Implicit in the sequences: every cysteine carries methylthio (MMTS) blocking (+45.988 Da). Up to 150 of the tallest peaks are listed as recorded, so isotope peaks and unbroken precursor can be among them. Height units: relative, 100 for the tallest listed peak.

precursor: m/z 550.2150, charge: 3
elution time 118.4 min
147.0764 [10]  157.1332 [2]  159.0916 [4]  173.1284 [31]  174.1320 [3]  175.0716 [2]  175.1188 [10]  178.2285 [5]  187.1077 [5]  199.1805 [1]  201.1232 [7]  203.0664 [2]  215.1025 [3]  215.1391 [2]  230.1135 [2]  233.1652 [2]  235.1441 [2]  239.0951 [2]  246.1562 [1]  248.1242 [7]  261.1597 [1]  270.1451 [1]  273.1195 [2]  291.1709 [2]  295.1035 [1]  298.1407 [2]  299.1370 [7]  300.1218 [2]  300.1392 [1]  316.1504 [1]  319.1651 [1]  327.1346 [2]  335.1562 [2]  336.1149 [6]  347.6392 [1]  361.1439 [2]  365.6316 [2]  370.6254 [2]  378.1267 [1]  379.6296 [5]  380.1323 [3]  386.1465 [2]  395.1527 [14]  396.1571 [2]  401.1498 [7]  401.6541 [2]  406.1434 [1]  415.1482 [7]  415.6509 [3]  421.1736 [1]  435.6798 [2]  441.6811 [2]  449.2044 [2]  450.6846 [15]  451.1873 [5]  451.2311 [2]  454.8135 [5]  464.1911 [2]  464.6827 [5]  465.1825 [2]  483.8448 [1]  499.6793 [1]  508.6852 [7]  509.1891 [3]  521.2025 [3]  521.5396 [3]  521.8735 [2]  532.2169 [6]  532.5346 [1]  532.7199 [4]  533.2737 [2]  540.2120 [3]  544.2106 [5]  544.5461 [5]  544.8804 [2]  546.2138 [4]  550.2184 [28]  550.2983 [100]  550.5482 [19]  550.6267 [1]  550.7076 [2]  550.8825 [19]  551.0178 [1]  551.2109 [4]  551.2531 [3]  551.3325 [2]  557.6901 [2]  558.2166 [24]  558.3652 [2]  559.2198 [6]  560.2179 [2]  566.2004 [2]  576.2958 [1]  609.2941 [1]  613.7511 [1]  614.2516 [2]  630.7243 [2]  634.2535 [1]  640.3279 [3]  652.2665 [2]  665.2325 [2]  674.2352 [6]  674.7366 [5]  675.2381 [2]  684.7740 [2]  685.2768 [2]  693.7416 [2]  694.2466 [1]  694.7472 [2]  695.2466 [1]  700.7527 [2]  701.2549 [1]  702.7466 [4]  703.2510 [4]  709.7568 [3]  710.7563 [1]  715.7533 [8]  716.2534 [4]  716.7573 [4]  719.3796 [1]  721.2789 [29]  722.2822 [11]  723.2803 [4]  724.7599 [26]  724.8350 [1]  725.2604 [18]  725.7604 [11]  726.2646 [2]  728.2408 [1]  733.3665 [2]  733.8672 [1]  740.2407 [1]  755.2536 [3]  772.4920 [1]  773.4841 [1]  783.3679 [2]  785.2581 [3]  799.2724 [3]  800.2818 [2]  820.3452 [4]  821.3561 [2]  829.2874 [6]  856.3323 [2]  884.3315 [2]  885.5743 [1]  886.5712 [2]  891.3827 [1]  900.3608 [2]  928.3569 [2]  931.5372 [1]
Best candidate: SLTSEDSAVYYCAR with a calcium ion in place of two protons (+37.947 Da) (unlocalised) (90%)
Fragment annotation: 173.1284 a2; 721.2789 y5; 550.2184 p+++; 724.7599 y12++; 558.2166 y4; 550.5482 p+++ 13C; 550.8825 p+++ 13C2; 725.2604 y12++ 13C; 395.1527 y3; 722.2822 y5 13C; 725.7604 y12++ 13C2; 175.1188 y1; 715.7533 y12-H2O++; 299.1370 internal YY-CO; 201.1232 b2; 559.2198 y4 13C; 829.2874 b8; 674.2352 y11++; 544.2106 p-H2O+++; 544.5461 p-H2O+++ 13C; 674.7366 y11++ 13C; 716.2534 y12-H2O++ 13C; 820.3452 y6; 723.2803 y5 13C2; 716.7573 y12-H2O++ 13C2; 521.5396 y13+++ 13C; 521.2025 y13+++; 174.1320 a2 13C; 726.2646 y12++ 13C3; 821.3561 y6 13C; 566.2004 y9++; 928.3569 b9; 215.1391 internal LT; 544.8804 p-H2O+++ 13C2; 560.2179 y4 13C2; 630.7243 y10++; 396.1571 y3 13C; 675.2381 y11++ 13C2; 361.1439 y5++; 557.6901 y9-NH3++; 521.8735 y13+++ 13C2; 900.3608 a9; 327.1346 internal YY; 665.2325 y11-H2O++; 891.3827 y7; 378.1267 y3-NH3; 246.1562 y2; 740.2407 b7-H2O; 300.1392 internal YY-CO 13C

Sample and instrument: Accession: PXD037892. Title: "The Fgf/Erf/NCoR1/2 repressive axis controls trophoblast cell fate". Organism(s): Mus musculus. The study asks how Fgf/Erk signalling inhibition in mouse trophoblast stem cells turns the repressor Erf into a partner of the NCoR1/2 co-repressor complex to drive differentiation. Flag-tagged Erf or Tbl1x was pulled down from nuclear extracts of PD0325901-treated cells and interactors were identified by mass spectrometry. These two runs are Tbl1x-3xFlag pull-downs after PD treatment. Sample details: strain: TSGFP trophoblast stem cell line; material: trophoblast stem cells; genotype: Tbl1x-3xFlag overexpression; treatment: PD0325901; dose: 3 µM; extract: anti-FLAG co-immunoprecipitation of nuclear extract, on-bead digest; method: Orbitrap Fusion Lumos. Cleavage enzyme: trypsin. Fragmentation type: HCD.